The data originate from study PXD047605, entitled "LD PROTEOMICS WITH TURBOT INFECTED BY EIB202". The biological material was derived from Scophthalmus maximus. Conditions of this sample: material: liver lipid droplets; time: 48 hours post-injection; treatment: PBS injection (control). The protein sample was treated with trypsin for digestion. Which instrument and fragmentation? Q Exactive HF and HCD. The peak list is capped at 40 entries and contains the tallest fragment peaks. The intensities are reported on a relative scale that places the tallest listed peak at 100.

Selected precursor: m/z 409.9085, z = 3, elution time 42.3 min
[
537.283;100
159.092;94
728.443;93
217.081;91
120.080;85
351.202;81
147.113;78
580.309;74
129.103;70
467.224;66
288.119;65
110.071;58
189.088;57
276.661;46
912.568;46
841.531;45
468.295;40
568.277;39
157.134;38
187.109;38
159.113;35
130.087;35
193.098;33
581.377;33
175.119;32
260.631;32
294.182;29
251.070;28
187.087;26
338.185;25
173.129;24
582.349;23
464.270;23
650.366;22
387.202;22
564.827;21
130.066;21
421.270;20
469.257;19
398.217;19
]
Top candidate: VSEALFLHALK (very strong, 99%)
Formula: C58H94N14O15
Theoretical neutral mass: 1226.7023 Da
Error: +1.1 ppm
Intensity explained: 44%
Bond coverage: 8 of 10
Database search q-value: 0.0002
Order taken from the database: H8-L10
Fragment assignments: 110.071: imm H, 120.080: imm F, 129.103: y1-H2O, 130.087: y1-NH3, 147.113: y1, 159.113: a2, 187.109: b2, 288.119: int. SEA, 398.217: int. FLH, 421.270: y7^2, 468.295: y4, 469.257: int. FLHA, 564.827: y10^2, 581.377: y5, 728.443: y6, 841.531: y7, 912.568: y8
Probably co-isolated: TVHEILWGFK, 3+, precursor 410.56. Ions: 294.182: y2, 338.185: b3, 351.202: y3, 467.224: b4, 537.283: y4, 580.309: b5, 650.366: y5